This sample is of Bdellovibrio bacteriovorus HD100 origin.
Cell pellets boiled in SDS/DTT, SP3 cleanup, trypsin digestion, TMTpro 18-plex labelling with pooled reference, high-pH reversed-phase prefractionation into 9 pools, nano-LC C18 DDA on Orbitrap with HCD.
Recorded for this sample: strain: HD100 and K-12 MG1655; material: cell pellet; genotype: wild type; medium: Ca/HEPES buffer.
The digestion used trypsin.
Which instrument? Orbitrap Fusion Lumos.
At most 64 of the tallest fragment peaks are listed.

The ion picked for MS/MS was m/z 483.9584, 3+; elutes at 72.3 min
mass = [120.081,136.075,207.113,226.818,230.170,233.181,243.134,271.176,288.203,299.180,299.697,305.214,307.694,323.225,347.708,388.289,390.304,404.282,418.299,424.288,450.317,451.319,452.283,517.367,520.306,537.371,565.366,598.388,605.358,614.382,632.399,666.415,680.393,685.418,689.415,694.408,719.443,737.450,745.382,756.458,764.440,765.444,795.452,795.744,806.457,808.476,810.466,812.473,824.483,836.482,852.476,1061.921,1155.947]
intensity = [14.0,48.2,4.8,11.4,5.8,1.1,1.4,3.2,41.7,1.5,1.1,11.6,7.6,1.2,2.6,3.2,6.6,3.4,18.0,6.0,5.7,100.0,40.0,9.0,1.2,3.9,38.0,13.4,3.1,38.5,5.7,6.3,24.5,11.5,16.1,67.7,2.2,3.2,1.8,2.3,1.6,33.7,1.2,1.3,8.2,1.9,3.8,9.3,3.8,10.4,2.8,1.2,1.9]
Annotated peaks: 120.081 [imm. F] | 136.075 [imm. Y] | 243.134 [internal-LE] | 299.180 [y2-NH3^2+] | 305.214 [intact tag] | 307.694 [y2^2+] | 424.288 [a1] | 451.319 [y1] | 452.283 [b1] | 537.371 [a2] | 565.366 [b2] | 614.382 [y2] | 666.415 [a3] | 685.418 [y3] | 694.408 [b3] | 737.450 [a4] | 756.458 [y4] | 765.444 [b4] | 836.482 [b5]
Interpretation: [TMTpro]-FLEAAYK[TMTpro] [99%]
Modified residues: a TMTpro tag on the N-terminus and a TMTpro tag on K7
Error: +0.6 ppm
Share of listed intensity explained: 67%
Cleavages seen: 6 of 6
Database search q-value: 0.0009
Organism: Bdellovibrio bacteriovorus
Precursor neutral mass: 1448.853 Da